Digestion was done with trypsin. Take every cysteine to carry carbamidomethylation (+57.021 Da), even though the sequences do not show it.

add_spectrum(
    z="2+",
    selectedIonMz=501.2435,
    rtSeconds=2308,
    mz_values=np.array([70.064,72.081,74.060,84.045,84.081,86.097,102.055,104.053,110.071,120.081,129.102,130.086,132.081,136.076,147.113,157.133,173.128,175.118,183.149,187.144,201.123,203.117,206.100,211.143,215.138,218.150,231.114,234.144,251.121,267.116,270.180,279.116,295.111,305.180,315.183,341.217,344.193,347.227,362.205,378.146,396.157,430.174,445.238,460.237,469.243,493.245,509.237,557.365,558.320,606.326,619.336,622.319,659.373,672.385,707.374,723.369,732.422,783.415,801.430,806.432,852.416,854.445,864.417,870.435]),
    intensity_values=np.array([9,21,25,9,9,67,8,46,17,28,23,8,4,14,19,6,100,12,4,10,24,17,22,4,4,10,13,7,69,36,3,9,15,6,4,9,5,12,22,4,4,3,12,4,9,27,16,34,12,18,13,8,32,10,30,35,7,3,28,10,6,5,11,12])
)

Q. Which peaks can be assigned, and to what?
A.
Imm-T	74.060
Imm-K-NH3	84.081
Imm-L/I	86.097
Imm-M	104.053
Imm-F	120.081
y1-H2O+	129.102
y1-NH3+	130.086
y1+	147.113
y2-NH3+	201.123
y2+	218.150
b2-CH4SO+	231.114
a2+	267.116
b2+	295.111
y3+	305.180
y4-H2O+	344.193
y4+	362.205
b3-H2O+	378.146
b3+	396.157
prec-CH4SO++	469.243
y5+	493.245
b4+	509.237
y6+	606.326
y7+	707.374
y8+	854.445

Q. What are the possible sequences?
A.
1. M[Oxidation]FTIMGSAK (confidence 0.95)

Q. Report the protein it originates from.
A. K Homology domain-containing protein (SMACR_00067, A0A8S8ZHL5), residues 335 to 343.

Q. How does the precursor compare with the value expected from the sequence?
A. The m/z calculates to 501.2434, so the error is +0.3 ppm.